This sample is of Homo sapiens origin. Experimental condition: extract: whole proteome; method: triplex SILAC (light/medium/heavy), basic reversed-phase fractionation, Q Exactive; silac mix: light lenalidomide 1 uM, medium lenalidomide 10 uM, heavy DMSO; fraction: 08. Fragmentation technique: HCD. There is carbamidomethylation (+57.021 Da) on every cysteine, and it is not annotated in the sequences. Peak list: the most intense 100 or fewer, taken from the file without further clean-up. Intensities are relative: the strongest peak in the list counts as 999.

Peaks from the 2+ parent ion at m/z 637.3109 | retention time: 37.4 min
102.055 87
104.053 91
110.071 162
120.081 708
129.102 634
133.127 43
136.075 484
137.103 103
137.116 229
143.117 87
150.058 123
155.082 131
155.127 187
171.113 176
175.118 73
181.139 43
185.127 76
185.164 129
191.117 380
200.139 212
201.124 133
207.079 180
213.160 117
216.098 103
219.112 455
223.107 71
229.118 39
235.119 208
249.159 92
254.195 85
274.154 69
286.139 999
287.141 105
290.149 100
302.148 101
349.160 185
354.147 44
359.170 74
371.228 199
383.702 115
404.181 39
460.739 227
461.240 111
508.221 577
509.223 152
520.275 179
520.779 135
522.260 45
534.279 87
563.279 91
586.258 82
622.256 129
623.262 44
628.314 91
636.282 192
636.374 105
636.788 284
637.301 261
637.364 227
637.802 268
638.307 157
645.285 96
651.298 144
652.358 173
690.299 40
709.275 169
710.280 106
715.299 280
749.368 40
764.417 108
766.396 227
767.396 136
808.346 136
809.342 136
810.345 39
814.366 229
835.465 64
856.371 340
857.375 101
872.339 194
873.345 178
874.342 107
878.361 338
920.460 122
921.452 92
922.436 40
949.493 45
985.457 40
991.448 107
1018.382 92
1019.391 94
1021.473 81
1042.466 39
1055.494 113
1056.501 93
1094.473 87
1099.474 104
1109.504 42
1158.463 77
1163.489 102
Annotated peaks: immonium M (104.053), immonium H (110.071), immonium F (120.081), y1 (150.058), a2 (191.117), y2 (207.079), b2 (219.112), b3 (290.149), internal PGF (302.148), internal PHN (349.160), y3 (354.147), internal PGFG (359.170), b7(2+) (383.702), b9(2+) (460.739), b9(2+) 13C (461.240), y5 (508.221), y5 13C (509.223), b10(2+) (534.279), y6 (622.256), y6 13C (623.262), b6 (652.358), b7-17 (749.368), b7 (766.396), b7 13C (767.396), y8 (856.371), y8 13C (857.375), y10 (1055.494), y10 13C (1056.501), y11-17 (1109.504)
Ranked matches:
1) FAAKPHNPGFGM | 99%
Mods: none
Monoisotopic mass: 1272.6074 Da
Precursor mass error: -0.1 ppm
Bonds covered: 8 of 11
From protein: Interleukin enhancer-binding factor 3 (ILF3, Q12906)
Location: 614-625
Protein's organism: Homo sapiens
Measured neutral mass: 1272.607 Da
Residues the ladder does not order: F1-A2, P5-H6, P8-G9